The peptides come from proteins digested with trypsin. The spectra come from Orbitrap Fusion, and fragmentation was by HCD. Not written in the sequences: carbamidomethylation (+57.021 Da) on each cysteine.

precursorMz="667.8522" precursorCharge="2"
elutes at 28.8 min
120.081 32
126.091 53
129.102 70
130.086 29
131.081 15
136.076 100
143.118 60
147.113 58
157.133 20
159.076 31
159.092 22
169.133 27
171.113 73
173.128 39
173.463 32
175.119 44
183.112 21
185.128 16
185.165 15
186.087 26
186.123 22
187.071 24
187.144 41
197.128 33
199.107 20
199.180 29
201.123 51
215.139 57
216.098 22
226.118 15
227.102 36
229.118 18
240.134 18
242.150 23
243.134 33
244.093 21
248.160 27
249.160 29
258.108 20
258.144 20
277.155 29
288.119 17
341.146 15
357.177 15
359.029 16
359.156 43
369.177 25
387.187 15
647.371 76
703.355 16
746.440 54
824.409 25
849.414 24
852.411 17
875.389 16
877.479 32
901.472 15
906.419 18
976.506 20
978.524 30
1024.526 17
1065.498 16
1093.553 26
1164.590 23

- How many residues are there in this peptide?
  Length: 14 residues.

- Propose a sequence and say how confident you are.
  #1 VAADTMVGGATLTK (99%)

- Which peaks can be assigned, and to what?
  y1-18 at 129.102; y1-17 at 130.086; a2 at 143.118; y1 at 147.113; b2 at 171.113; internal-GGA at 186.087; b3 at 242.150; y2 at 248.160; internal-AAD at 258.108; internal-ADT at 288.119; b4 at 357.177; internal-AADT at 359.156; y7 at 647.371; y8 at 746.440; y9 at 877.479; y10 at 978.524; y11 at 1093.553; y12 at 1164.590